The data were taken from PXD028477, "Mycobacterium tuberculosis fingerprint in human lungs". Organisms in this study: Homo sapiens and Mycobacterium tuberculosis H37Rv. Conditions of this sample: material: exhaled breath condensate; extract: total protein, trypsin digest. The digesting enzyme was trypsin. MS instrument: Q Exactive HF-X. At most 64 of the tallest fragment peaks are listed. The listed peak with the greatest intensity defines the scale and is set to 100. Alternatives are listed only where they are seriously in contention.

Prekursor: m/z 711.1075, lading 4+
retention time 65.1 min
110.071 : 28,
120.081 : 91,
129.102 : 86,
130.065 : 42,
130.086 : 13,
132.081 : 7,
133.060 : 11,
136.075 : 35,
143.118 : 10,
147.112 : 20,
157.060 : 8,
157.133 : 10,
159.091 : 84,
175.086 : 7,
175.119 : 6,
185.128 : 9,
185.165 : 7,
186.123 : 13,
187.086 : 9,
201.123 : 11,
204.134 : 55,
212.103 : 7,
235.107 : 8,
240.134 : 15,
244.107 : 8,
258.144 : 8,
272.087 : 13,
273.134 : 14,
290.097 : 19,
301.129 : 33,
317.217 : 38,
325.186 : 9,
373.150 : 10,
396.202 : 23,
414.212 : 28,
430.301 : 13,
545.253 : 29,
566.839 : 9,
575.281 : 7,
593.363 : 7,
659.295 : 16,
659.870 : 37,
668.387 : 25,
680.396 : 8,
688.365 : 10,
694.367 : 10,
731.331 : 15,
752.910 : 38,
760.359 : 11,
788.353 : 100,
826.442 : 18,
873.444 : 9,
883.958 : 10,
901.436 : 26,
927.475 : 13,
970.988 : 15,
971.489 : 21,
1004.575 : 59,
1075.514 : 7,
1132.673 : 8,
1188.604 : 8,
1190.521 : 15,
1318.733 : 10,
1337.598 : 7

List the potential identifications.
HYLMWGLSSDFWGEKPNLSYIIGK
Probability: 0.99

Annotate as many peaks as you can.
Imm-H = 110.07, Imm-F = 120.08, y1-H2O = 129.10, y1-NH3 = 130.09, Imm-Y = 136.08, y1 = 147.11, Imm-W = 159.09, y2-H2O = 186.12, internal-LS = 201.12, y2 = 204.13, internal-PN = 212.10, internal-EK-H2O = 240.13, internal-WG = 244.11, internal-EK = 258.14, internal-SSD-H2O = 272.09, internal-SSD = 290.10, b2 = 301.13, y3 = 317.22, internal-PNL = 325.19, internal-WGE = 373.15, b3-H2O = 396.20, b3 = 414.21, y4 = 430.30, b4 = 545.25, y10 2+ = 566.84, internal-PNLSY = 575.28, y5 = 593.36, y12 2+ = 659.87, y6 = 680.40, internal-PNLSYI = 688.37, b5 = 731.33, y13 2+ = 752.91, a6 = 760.36, b6 = 788.35, y14 2+ = 826.44, a7 = 873.44, y15 2+ = 883.96, b7 = 901.44, y16 2+ = 927.48, y17 2+ = 970.99, y17 2+ isotope = 971.49, y9 = 1004.58, y10 = 1132.67, b10 = 1190.52, y12 = 1318.73, b11 = 1337.60

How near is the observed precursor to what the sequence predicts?
Referenced to the computed m/z of 711.1072, the error is +0.5 ppm.